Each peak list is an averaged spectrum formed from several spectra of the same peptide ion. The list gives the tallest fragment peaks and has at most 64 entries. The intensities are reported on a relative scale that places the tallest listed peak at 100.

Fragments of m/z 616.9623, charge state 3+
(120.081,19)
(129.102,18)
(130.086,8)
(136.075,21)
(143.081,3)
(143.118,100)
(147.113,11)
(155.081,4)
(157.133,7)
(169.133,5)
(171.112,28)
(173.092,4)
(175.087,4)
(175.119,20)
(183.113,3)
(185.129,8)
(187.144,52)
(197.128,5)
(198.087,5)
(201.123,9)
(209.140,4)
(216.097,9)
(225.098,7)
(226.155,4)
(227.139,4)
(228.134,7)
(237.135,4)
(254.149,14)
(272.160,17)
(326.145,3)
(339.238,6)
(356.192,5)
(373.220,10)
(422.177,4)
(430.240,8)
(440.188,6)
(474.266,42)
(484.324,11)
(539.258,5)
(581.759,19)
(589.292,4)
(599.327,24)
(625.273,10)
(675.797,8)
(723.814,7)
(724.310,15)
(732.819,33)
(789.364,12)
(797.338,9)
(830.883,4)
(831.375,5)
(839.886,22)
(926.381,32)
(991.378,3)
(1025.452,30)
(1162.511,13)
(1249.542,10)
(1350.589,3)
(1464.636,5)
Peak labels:
  175.12 y_1+
  373.22 y_3+
  474.27 y_4+
  589.29 y_5+
  797.34 y_6+
  926.38 y_7+
  1025.45 y_8+
  1162.51 y_9+
  581.76 y_9++
  1249.54 y_10+
  625.27 y_10++
  1350.59 y_11+
  675.80 y_11++
  1464.64 y_12+
  732.82 y_12++
  789.36 y_13++
  839.89 y_14++
  171.11 b_2+
  272.16 b_3+
  356.19 y_3-NH3+
  723.81 y_12-H2O++
  724.31 y_12-NH3++
  830.88 y_14-H2O++
  831.38 y_14-NH3++
  254.15 b_3-H2O+
  143.12 a_2+
  198.09 int(NT-H2O)
  209.14 int(HV-CO)
  216.10 int(NT)
  225.10 int(SH)
  228.13 int(IN)
  237.14 int(HV)
  326.15 int(TSH)
  440.19 int(NTSH)
  136.08 imm Y
Possible sequences:
#1 GITINTSHVEY[+44.9851]DTPTR: confident, 99%
Modified residues: nitration on Y11; Theoretical neutral mass: 1847.8650 Da; Share of listed intensity explained: 71%; Bond coverage: 13 of 15; Residues whose order the peaks leave open: G1-I2, P14-T15

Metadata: The sample was taken from Escherichia coli. Fragmented using HCD.